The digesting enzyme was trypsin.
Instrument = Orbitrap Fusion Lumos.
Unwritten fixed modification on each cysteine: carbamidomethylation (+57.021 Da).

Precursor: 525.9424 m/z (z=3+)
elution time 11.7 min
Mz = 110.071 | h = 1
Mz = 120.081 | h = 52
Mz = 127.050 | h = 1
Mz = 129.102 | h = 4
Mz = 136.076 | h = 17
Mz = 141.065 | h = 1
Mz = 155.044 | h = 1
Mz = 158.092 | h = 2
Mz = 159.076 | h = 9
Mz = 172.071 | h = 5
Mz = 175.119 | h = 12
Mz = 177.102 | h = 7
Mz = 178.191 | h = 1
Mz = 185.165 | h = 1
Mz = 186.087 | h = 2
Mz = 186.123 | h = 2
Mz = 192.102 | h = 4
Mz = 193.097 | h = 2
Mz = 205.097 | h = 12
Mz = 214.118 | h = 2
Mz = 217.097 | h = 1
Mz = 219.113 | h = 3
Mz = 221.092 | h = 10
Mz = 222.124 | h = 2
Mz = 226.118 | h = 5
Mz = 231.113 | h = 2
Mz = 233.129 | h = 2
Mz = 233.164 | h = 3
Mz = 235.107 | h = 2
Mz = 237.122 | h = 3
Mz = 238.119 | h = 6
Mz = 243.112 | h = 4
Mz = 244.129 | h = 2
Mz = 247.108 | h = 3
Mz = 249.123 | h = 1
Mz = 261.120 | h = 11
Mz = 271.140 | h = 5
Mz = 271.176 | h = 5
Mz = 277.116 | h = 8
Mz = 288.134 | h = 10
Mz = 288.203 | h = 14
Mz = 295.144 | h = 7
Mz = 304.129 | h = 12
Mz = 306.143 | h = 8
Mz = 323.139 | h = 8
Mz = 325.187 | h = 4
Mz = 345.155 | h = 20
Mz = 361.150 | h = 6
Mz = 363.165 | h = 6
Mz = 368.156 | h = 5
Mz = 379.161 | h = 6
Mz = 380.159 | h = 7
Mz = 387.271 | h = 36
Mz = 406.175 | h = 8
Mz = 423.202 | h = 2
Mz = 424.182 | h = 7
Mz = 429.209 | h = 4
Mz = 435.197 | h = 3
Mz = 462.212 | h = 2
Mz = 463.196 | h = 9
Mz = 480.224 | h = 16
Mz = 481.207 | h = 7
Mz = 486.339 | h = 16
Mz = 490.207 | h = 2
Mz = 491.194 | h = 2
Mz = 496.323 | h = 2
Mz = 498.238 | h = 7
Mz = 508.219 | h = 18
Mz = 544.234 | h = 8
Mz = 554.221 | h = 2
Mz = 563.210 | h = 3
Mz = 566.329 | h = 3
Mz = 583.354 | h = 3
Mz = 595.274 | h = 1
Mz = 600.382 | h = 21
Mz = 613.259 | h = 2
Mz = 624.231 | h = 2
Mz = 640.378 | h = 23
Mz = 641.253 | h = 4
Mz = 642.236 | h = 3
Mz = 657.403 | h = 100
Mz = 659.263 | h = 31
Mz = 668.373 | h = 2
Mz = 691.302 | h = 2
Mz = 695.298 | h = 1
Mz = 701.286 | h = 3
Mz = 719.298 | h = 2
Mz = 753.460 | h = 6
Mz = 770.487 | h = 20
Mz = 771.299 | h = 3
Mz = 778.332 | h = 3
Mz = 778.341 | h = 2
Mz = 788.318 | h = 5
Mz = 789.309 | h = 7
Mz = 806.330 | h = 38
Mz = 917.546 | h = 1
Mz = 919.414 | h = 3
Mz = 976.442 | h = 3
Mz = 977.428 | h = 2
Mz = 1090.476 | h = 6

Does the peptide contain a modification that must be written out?
The answer is no.

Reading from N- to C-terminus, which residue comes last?
The residue is arginine (R).

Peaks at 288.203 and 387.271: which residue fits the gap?
The step is 99.068; valine (V) has residue mass 99.068 and matches it.

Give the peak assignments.
y1 (175.119) | y2 (288.203) | y3 (387.271) | y4 (486.339) | y5 (600.382) | y6 (657.403) | y7 (770.487) | b2 (244.129) | b4 (429.209) | b5 (544.234) | b6 (659.263) | b7 (806.330) | b8 (919.414) | b9 (976.442) | b10 (1090.476) | b11^2 (595.274) | y1-17 (158.092) | y2-17 (271.176) | y5-17 (583.354) | y6-17 (640.378) | y7-17 (753.460) | b2-18 (226.118) | b6-18 (641.253) | b6-17 (642.236) | b7-18 (788.318) | b7-17 (789.309) | a7 (778.332) | internal GN (172.071) | internal GQ (186.087) | internal KG (186.123) | internal NV (214.118) | internal GNV (271.140) | imm F (120.081)

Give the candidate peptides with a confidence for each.
1. DKGQDDFLGNVVLR (0.98)

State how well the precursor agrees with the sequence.
Theoretical m/z = 525.9424, thus error = +0.1 ppm.